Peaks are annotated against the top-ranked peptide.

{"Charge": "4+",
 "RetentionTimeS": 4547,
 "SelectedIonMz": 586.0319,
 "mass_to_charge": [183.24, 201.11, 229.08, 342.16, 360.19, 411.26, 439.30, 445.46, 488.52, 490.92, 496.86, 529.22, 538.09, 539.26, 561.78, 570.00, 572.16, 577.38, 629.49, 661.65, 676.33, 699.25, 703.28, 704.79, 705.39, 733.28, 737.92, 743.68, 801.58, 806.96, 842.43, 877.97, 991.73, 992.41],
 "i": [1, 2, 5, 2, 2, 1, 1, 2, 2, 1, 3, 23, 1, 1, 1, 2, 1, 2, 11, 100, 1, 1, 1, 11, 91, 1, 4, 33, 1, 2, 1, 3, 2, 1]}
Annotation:
| m/z | ion |
|---|---|
| 488.52 | y9^2 |
| 661.65 | y19^3 |
| 705.39 | y20^3 +M |
| 743.68 | y21^3 +D |
| 229.08 | b2 +ID |
| 360.19 | b3 +M |
| 570.00 | b11^2 |
Peptide call: IDMPMAAAAHEVESVLHDGGYK (confidence 0.99)
Modifications: none; Monoisotopic mass: 2340.0879 Da; Mass error: +4.5 ppm; Explained intensity: 74%; Bond coverage: 5 of 21; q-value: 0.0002; Neutral mass: 2340.098 Da; Residues the ladder does not order: P4-E11, V12-E13, S14-K22

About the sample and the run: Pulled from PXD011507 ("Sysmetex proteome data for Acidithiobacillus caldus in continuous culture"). The sample is from Acidithiobacillus caldus. Recorded for this sample: strain: DSM 8584; genome: GCF_000175575.2; setting: axenic continuous culture, 38 °C; medium: Mackintosh basal salt medium with 5 mM potassium tetrathionate, pH 2.0. The peptides result from digestion with trypsin. How were the spectra acquired? On LTQ Orbitrap Elite, using CID. Fragment tolerance: 0.5 m/z.